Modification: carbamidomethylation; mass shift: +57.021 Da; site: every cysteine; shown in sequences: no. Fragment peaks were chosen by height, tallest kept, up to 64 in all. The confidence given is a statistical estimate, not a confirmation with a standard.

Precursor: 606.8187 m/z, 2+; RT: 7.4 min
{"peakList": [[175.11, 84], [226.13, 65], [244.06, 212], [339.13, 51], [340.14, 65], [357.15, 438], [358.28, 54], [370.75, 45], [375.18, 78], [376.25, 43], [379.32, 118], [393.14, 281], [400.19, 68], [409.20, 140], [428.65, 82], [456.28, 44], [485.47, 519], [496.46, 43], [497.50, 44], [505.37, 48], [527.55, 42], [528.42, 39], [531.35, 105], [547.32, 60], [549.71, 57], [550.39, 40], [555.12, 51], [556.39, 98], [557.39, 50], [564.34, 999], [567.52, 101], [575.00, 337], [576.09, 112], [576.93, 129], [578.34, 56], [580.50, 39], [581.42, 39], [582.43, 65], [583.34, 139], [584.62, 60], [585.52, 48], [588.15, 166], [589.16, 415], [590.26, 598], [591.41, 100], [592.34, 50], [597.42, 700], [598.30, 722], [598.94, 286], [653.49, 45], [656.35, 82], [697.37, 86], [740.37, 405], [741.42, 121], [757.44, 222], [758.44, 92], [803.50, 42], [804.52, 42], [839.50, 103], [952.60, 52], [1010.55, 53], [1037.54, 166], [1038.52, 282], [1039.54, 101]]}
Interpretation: NELVPERAER
Assignment confidence: near certain
Could also be: n/a
Modified residues: none
Theoretical neutral mass: 1211.6258 Da
Bonds covered: 6 of 9
Protein match: Methyltransferase (Tb11.02.2710, Q385R2)
Residues: 649-658
Protein's organism: Trypanosoma brucei
Precursor neutral mass: 1211.623 Da
Order taken from the database: N1-E2, P5-E6, A8-E9
Peaks accounted for: 598.30 is precursor-H2O++, 485.47 is y8++, 357.15 is b3, 740.37 is y6-NH3, 1038.52 is b9, 757.44 is y6, 244.06 is b2, 741.42 is y6-NH3 13C, 379.32 is y6++, 531.35 is y4, 839.50 is y7-NH3, 1039.54 is b9 13C, 758.44 is y6 13C, 175.11 is y1, 428.65 is y7++, 375.18 is y3, 340.14 is b3-NH3, 226.13 is b2-H2O, 358.28 is b3 13C, 1010.55 is a9, 952.60 is y8-NH3, 339.13 is b3-H2O, 456.28 is b4

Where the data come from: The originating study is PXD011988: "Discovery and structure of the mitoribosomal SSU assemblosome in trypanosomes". Taxonomy: Trypanosoma brucei brucei TREU927. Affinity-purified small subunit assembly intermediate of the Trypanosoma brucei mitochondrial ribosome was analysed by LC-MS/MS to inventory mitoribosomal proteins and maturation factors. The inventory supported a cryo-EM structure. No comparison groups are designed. Sample details: strain: TREU927; material: affinity-purified mitoribosomal small subunit assembly intermediate. Digest: trypsin. The peptides were measured on LTQ Orbitrap Elite. Fragment tolerance: 0.5 m/z.